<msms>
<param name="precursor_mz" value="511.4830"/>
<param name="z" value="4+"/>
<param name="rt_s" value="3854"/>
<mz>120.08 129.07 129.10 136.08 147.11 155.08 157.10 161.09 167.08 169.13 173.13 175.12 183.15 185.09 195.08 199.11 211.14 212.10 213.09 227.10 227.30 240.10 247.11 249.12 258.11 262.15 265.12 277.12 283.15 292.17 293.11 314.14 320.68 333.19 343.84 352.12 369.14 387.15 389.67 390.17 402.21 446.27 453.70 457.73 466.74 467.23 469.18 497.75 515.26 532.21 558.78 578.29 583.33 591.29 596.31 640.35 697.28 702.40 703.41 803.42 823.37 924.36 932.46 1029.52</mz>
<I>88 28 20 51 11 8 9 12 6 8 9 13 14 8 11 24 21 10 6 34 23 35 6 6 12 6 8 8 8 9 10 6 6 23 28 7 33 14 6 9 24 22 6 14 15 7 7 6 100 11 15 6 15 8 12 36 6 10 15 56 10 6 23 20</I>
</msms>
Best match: EQEYFETSPEYGHLASR
Chance of being right: 0.99
Runners-up: none close
Modified residues: none | Precursor error: +0.6 ppm | Share of listed intensity explained: 73% | Protein match: Phragmoplastin DRP1C (DRP1C, Q8LF21) | Position in protein: 262-278 | Observed mass: 2041.903 Da | Order taken from the database: E1-Q2, Y4-F5, E6-T7
Interpreted peaks:
515.26 y9(2+)
120.08 immonium F
803.42 y7
136.08 immonium Y
640.35 y6
240.10 b2-18
227.10 int PE
369.14 b3-18
343.84 y9(3+)
402.21 y7(2+)
199.11 int PE-28
333.19 y3
932.46 y8
446.27 y4
1029.52 y9
466.74 y8(2+)
583.33 y5
558.78 y10(2+)
387.15 b3
457.73 y8-18(2+)
175.12 y1
258.11 b2
532.21 b4-18
293.11 int EY
157.10 int SP-28
292.17 y5(2+)
390.17 int PEY
265.12 int EY-28
277.12 int FE
185.09 int SP
320.68 y6(2+)
314.14 int SPE
167.08 int SP-18
249.12 int FE-28
262.15 y2
697.28 b5

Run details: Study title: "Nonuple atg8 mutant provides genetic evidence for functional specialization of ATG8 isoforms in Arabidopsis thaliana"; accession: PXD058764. Organism: Arabidopsis thaliana. Digestion was done with trypsin. Spectra were recorded on Orbitrap Exploris 480 using HCD fragmentation.